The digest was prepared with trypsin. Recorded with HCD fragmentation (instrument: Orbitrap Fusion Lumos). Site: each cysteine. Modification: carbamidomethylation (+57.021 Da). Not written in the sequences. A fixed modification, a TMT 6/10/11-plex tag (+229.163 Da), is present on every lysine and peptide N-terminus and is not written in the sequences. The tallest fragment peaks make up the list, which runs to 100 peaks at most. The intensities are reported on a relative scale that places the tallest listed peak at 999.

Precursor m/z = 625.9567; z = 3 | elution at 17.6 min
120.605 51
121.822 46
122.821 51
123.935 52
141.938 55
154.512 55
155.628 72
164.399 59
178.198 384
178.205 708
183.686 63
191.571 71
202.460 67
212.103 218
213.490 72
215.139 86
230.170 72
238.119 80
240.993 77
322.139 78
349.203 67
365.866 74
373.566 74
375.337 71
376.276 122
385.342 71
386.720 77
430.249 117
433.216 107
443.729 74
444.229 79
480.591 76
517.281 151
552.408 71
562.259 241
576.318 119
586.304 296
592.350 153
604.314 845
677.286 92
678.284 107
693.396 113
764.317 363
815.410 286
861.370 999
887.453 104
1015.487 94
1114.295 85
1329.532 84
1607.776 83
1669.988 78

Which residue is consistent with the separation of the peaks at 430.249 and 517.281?
Difference 87.032, in line with serine (S) (residue mass 87.032).

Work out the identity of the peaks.
int PN (212.103), cleaved tag (230.170), b2 (430.249), y4 (433.216), b3 (517.281), y5 (562.259), a4 (576.318), b4-H2O (586.304), b4 (604.314), y6 (677.286), y7 (764.317), b6 (815.410), y8 (861.370), b8 (1015.487)

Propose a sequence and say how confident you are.
#1 AESSPNAEPSDEGNSR - almost certain

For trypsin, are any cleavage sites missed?
The peptide contains none.

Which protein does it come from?
SPARC-like protein 1 (Sparcl1, P70663), residues 397 to 412.

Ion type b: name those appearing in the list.
b2, b3, b4, b6 and b8.

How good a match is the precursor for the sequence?
Referenced to the computed m/z of 625.9554, the error is +2.0 ppm.